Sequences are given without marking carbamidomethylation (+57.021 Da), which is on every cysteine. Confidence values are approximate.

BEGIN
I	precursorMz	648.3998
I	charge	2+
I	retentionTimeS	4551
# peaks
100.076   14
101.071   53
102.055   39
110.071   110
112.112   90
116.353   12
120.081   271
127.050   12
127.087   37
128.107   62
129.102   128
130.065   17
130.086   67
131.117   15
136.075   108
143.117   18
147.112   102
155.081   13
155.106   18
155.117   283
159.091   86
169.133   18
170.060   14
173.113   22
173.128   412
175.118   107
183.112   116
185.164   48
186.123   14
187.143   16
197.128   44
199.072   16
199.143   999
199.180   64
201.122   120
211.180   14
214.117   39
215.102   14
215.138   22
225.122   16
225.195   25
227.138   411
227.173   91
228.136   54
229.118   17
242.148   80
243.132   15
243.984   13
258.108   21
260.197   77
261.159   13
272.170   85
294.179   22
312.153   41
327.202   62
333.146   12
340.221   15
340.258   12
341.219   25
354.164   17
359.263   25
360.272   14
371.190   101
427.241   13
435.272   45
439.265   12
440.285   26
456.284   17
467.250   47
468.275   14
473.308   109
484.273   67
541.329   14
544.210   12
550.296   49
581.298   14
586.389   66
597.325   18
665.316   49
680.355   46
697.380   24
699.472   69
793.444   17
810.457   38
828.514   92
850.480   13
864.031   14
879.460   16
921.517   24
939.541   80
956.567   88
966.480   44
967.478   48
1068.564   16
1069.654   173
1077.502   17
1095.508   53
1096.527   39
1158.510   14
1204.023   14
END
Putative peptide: (+26)-TVLQELINVLK
Chance of being right: 0.80
Other contenders: something else, 0.20
Peak labels:
147.11	y(1)
260.20	y(2)
359.26	y(3)
473.31	y(4)
586.39	y(5)
699.47	y(6)
828.51	y(7)
956.57	y(8)
1069.65	y(9)
227.14	b(2)
340.22	b(3)
468.28	b(4)
597.33	b(5)
129.10	y(1)-H2O
130.09	y(1)-NH3
456.28	y(4)-NH3
939.54	y(8)-NH3
100.08	a(1)
199.14	a(2)
440.29	a(4)
327.20	internal INV
341.22	internal VLQ
371.19	internal LQE
484.27	internal LQEL
101.07	Q immonium
102.06	E immonium

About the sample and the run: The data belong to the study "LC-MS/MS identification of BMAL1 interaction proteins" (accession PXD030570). The biological material was derived from Homo sapiens. Proteins were proteolysed with trypsin. Acquired on Q Exactive with HCD.